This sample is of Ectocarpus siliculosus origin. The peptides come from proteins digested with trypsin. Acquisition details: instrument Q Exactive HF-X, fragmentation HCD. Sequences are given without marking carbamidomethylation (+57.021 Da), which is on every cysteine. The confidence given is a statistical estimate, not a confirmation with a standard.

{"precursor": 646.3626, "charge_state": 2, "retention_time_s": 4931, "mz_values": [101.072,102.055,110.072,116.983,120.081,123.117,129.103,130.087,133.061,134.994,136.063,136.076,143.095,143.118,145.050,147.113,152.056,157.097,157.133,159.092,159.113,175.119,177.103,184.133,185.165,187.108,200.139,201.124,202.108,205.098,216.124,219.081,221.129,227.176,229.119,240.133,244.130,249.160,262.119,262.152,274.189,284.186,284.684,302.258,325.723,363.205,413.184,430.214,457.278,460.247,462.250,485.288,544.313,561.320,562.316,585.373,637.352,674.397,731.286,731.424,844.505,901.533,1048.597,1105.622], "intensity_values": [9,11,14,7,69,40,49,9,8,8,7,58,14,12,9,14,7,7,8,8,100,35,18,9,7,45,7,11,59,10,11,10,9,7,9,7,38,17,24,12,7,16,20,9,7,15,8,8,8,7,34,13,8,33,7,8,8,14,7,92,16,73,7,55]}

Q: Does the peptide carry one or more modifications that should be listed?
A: Nope.

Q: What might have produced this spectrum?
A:
#1 SVGFGLGLVGMVR: 0.99

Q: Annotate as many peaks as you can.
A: y1 175.119 | y2 274.189 | y4 462.250 | y5 561.320 | y6 674.397 | y7 731.424 | y8 844.505 | y9 901.533 | y10 1048.597 | y11 1105.622 | b2 187.108 | b3 244.130 | b5-18 430.214 | a2 159.113 | parent-18^2+ 637.352 | int. VG-28 129.103 | int. VG 157.097 | int. GF-28 177.103 | int. GF 205.098 | int. GFG 262.119 | imm F 120.081

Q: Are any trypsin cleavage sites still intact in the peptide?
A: None were missed.

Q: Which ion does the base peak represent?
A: Peak m/z 159.113 -> a2: the first 2 residues (SV), charge 1+, minus CO.